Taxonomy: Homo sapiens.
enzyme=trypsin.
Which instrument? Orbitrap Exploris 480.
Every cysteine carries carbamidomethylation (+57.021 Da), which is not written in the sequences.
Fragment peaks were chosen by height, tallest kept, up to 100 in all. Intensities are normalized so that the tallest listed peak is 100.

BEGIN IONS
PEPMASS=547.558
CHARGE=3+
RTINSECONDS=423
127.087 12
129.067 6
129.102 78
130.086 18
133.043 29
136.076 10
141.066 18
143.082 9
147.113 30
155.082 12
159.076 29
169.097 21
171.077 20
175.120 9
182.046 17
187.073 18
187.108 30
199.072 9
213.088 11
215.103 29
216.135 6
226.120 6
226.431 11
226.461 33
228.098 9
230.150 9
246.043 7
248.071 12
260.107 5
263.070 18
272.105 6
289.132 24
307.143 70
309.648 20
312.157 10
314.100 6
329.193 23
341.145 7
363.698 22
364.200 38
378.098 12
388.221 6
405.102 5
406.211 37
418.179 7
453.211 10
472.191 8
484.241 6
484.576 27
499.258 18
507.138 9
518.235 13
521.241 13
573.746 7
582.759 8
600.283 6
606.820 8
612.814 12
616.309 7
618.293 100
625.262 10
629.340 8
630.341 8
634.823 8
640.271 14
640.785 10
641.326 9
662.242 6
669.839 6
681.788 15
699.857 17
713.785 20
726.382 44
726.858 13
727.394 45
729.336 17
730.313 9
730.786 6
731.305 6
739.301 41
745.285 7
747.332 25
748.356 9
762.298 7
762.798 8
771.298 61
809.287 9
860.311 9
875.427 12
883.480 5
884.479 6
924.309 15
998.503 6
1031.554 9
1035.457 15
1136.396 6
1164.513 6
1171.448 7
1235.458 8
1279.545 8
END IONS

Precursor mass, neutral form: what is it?
In daltons, 1639.652, from (m/z − 1.00728) × 3.

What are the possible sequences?
VDM(+15.99)DECKEPDVCK
Posterior probability: 99%
Could also be: n/a

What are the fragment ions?
618.293 y5+
129.102 y1-H2O+
307.143 y2+
771.298 y12++
739.301 y12-CH4SO++
406.211 y3+
147.113 y1+
187.108 a2+
133.043 imm C(cam)
215.103 b2+
747.332 y6+
289.132 y2-H2O+
309.648 y5++
713.785 y11++
130.086 y1-NH3+
1035.457 y8+
681.788 y11-CH4SO++
640.271 y10++
521.241 y4+
518.235 y8++
875.427 y7+
378.098 internal DM(+15.99)D
312.157 internal PDV
507.138 internal DM(+15.99)DE
730.313 y6-NH3+
1279.545 y10+
582.759 y9++
1235.458 b10+
762.798 y12-NH3++
762.298 y12-H2O++
573.746 y9-H2O++
600.283 y5-H2O+
1164.513 y9+

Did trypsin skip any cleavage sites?
Cleavage did not occur after K7; the total is 1.